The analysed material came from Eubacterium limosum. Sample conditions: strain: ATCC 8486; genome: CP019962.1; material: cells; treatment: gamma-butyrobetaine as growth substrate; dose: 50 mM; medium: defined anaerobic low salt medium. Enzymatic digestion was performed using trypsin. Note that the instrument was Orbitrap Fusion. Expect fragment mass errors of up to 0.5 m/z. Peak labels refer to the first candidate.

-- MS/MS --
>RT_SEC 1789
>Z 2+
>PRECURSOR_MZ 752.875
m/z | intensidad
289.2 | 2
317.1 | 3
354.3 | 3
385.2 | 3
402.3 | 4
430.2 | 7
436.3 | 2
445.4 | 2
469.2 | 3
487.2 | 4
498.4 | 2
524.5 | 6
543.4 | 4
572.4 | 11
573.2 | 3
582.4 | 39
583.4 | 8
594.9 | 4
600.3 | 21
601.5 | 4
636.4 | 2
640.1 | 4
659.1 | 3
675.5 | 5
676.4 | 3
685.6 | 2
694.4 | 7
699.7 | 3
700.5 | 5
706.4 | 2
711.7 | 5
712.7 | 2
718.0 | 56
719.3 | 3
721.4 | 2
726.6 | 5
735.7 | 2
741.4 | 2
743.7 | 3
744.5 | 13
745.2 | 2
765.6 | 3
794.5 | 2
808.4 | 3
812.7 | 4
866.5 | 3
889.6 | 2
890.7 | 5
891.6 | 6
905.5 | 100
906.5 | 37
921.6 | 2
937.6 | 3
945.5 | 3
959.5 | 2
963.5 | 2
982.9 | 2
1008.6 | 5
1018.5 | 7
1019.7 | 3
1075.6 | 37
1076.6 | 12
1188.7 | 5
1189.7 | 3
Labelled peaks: y4 436.3, y6 +LS 636.4, y8 +GD 808.4, y9 +P 905.5, y10 +L 1018.5, y11 +G 1075.6, y12 +I 1188.7, y12++ 594.9, b4 317.1, b5 +I 430.2, b6 +G 487.2, b7 +L 600.3, b6-H2O 469.2, b7-H2O 582.4, a4 289.2, a5 402.3, a7 572.4, b7-H2O iso1 583.4, b7 iso1 601.5, y9 iso1 906.5, y10 iso1 1019.7, y11 iso1 1076.6, y12 iso1 1189.7
Possible identities:
* GMGAIGLPGDLSSSSR - very strong
Monoisotopic mass: 1503.7351 Da
Explained intensity: 62%
Species: Eubacterium limosum
Measured neutral mass: 1503.735 Da
Residues whose order the peaks leave open: G1-A4, G9-D10, L11-S12, S13-R16